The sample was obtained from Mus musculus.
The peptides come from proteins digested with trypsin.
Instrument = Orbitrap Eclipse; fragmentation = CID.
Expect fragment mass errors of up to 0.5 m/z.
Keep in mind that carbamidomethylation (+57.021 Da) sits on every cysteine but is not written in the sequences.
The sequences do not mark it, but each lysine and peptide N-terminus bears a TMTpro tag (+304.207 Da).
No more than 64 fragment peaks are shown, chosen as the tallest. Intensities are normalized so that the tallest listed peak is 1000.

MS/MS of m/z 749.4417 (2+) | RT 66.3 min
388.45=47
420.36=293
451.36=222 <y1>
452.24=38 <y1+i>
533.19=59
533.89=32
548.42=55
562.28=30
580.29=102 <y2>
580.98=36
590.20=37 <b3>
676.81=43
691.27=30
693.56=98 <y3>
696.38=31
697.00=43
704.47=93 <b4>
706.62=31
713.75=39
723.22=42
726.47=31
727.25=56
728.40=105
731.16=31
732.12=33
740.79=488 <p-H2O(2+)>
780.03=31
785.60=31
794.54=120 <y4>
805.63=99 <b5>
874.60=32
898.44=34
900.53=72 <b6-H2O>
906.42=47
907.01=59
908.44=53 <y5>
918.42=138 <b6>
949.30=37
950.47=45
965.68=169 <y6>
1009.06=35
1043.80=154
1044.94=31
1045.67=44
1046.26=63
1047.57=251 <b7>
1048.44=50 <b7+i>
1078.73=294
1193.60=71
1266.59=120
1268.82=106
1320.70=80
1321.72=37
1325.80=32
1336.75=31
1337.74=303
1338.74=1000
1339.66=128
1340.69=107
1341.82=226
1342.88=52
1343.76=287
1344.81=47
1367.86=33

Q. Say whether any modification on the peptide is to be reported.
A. None to report.

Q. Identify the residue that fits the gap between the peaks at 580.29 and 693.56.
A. The gap equals 113.27 and corresponds to leucine or isoleucine (L/I), which has a residue mass of 113.08.

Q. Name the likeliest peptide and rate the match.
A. EVGNTLEK
Reliability: almost certain